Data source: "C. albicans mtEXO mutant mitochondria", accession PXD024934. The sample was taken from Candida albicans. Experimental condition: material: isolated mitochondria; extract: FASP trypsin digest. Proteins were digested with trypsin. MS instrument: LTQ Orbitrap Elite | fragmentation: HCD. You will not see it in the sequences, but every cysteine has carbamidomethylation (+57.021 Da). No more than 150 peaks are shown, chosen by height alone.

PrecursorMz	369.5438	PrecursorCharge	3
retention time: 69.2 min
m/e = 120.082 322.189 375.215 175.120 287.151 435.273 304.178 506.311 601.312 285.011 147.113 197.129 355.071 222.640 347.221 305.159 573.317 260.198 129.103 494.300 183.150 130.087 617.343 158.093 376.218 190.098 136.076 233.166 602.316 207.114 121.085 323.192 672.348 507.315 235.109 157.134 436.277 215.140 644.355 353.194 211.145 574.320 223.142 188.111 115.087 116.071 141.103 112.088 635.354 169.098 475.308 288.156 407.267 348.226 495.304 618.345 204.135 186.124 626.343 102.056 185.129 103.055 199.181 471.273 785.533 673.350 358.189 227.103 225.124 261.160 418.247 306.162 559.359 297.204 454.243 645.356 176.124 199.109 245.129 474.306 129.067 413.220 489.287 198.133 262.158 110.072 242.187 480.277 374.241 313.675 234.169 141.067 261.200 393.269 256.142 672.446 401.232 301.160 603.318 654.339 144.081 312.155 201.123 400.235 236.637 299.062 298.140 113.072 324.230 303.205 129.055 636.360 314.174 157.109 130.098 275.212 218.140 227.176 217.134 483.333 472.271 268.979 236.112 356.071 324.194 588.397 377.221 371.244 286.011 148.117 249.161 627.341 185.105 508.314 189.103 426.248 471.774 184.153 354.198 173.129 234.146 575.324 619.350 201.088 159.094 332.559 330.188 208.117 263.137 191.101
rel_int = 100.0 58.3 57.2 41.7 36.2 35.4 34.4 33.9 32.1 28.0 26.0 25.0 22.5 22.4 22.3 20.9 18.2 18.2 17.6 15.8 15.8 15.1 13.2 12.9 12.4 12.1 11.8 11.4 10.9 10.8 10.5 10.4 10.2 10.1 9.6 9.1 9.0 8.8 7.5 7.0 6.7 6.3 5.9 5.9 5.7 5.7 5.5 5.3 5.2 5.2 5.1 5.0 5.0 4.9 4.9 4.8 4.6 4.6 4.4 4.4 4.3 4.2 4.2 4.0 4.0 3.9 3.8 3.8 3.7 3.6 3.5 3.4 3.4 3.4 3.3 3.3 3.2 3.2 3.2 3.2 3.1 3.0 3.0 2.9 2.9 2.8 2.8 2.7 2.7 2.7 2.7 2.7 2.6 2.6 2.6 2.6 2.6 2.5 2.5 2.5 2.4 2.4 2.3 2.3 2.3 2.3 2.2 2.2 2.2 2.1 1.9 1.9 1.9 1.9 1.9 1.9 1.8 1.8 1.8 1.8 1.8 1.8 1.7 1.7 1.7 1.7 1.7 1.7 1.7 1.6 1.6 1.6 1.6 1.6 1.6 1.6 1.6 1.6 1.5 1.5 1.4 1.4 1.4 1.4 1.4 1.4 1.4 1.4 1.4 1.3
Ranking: {"FRAPEALFR": "99%"}
Molecular formula: C52H79N15O12
Theoretical neutral mass: 1105.6033 Da
Intensity explained: 63%
Cleavages seen: 8 of 8
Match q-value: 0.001
Residues the ladder does not order: none
Peak assignments:
imm. E	102.056
imm. R-NH3	112.088
imm. F	120.082
imm. F iso1	121.085
int AP-CO	141.103
b2-NH3(2+)	144.081
y1-H2O	157.109
int AL-CO	157.134
y1-NH3	158.093
int AP	169.098
y1	175.120
y1 iso1	176.124
int AL	185.129
b3(2+)	188.111
int PE-CO	199.109
int EA	201.088
y3(2+)	218.140
int PE	227.103
int LF-CO	233.166
int LF-CO iso1	234.169
b4(2+)	236.637
int LF	261.160
b2-NH3	287.151
b2-NH3 iso1	288.156
int APE	298.140
b5(2+)	301.160
b2	304.178
y2-NH3	305.159
y2-NH3 iso1	306.162
int EAL	314.174
y2	322.189
y2 iso1	323.192
y2 iso2	324.194
a3	347.221
a3 iso1	348.226
b3-NH3	358.189
b3	375.215
b3 iso1	376.218
b3 iso2	377.221
y3-NH3	418.247
y3	435.273
y3 iso1	436.277
int RAPE	454.243
y8-H2O(2+)	471.273
y8-H2O(2+) iso1	471.774
y8(2+)	480.277
y4-NH3	489.287
y4	506.311
y4 iso1	507.315
y4 iso2	508.314
a5	573.317
a5 iso1	574.320
a5 iso2	575.324
b5	601.312
b5 iso1	602.316
b5 iso2	603.318
y5-H2O	617.343
y5-H2O iso1	618.345
y5-H2O iso2	619.350
y5	635.354
y5 iso1	636.360
a6	644.355
a6 iso1	645.356
b6-H2O	654.339
b6	672.348
b6 iso1	673.350